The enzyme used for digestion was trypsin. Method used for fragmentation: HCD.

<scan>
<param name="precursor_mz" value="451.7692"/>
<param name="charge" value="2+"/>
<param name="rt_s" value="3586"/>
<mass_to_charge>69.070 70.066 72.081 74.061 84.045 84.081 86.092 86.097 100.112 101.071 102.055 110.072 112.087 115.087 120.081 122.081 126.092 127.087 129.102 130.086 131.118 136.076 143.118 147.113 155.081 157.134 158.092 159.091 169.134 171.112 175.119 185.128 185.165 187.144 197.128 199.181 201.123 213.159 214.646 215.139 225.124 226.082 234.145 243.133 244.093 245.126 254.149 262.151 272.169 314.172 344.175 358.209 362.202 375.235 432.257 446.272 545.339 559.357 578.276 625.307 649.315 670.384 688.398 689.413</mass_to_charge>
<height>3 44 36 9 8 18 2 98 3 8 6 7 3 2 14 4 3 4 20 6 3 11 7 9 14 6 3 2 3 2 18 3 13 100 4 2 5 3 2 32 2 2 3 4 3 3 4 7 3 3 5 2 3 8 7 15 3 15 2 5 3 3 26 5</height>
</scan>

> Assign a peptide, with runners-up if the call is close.
TLELAISR (prob. 0.99)

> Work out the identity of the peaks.
74.061 = a1; 84.045 = Imm-E-H2O; 86.097 = Imm-L/I; 102.055 = Imm-E; 112.087 = Imm-R-NH3; 157.134 = internal LA-CO; 158.092 = y1-NH3; 175.119 = y1; 185.128 = internal LA; 187.144 = a2; 197.128 = b2-H2O; 201.123 = internal IS; 215.139 = b2; 225.124 = internal LE-H2O; 243.133 = internal LE; 245.126 = y2-NH3; 262.151 = y2; 314.172 = internal ELA; 358.209 = y3-NH3; 375.235 = y3; 446.272 = y4; 559.357 = y5; 670.384 = y6-H2O; 688.398 = y6

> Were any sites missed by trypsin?
None.

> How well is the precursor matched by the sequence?
Theoretical m/z = 451.7689, thus error = +0.6 ppm.

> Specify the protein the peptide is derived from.
Uncharacterized protein (PANT1444_LOCUS19999, A0A7S0NEY2, Phaeocystis antarctica), residues 255 to 262.